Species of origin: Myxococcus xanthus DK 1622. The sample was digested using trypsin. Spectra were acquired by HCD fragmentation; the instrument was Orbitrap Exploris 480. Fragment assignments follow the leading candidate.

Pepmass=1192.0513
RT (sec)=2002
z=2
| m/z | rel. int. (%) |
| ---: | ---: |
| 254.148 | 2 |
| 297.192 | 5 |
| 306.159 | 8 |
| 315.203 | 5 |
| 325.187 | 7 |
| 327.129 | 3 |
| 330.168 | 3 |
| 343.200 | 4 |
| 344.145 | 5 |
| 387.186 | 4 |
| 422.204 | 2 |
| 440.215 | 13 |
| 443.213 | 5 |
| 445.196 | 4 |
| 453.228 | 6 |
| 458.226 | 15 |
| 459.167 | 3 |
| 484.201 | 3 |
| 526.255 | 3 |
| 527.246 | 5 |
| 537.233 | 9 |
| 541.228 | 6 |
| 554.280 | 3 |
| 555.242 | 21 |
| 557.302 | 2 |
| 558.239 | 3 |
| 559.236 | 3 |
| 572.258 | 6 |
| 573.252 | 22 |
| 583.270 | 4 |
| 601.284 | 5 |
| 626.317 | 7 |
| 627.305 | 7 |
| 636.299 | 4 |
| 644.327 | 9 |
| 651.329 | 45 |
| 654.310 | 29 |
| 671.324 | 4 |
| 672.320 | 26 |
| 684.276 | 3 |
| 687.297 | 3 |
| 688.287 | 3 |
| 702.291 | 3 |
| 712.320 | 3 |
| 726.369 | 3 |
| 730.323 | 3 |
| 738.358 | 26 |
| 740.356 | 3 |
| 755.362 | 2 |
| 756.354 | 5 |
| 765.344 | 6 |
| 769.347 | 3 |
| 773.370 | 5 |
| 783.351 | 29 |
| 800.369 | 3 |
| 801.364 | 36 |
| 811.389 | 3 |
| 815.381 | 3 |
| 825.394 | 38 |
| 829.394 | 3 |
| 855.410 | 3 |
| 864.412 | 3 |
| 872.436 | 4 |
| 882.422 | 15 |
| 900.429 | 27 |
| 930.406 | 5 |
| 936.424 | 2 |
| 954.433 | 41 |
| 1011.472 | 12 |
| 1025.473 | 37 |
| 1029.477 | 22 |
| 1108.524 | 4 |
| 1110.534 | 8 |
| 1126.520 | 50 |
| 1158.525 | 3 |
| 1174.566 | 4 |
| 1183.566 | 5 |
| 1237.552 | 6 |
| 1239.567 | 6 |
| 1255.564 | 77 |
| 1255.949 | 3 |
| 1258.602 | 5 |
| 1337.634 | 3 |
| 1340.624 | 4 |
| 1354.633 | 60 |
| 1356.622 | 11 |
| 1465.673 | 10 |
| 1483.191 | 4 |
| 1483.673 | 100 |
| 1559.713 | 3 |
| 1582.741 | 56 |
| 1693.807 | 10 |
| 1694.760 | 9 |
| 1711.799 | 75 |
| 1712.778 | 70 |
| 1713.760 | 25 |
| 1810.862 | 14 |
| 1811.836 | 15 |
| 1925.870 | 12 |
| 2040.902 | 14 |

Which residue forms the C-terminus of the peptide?
R = arginine.

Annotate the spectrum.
[(306.159, "y2"), (315.203, "a4"), (325.187, "b4-H2O"), (330.168, "internal TLD"), (343.200, "b4"), (344.145, "internal LDD"), (387.186, "internal GTLD"), (440.215, "b5-H2O"), (443.213, "internal LDDV"), (445.196, "internal TLDD"), (453.228, "y3"), (458.226, "b5"), (554.280, "y4"), (555.242, "b6-H2O"), (573.252, "b6"), (644.327, "a7"), (651.329, "y5"), (654.310, "b7-H2O"), (672.320, "b7"), (738.358, "y6"), (773.370, "a8"), (783.351, "b8-H2O"), (801.364, "b8"), (825.394, "y7"), (872.436, "a9"), (882.422, "b9-H2O"), (900.429, "b9"), (936.424, "y8-H2O"), (954.433, "y8"), (1011.472, "b10-H2O"), (1025.473, "y9"), (1029.477, "b10"), (1108.524, "y10-H2O"), (1110.534, "b11-H2O"), (1126.520, "y10"), (1237.552, "y11-H2O"), (1239.567, "b12-H2O"), (1255.564, "y11"), (1340.624, "b13-H2O"), (1354.633, "y12"), (1465.673, "y13-H2O"), (1483.673, "y13"), (1582.741, "y14"), (1694.760, "y15-NH3"), (1711.799, "y15"), (1810.862, "y16"), (1811.836, "b18-H2O"), (1925.870, "y17"), (2040.902, "y18")]

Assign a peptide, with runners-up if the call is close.
- AGTLDDVEVEVETAESSPTFMR | high, 99%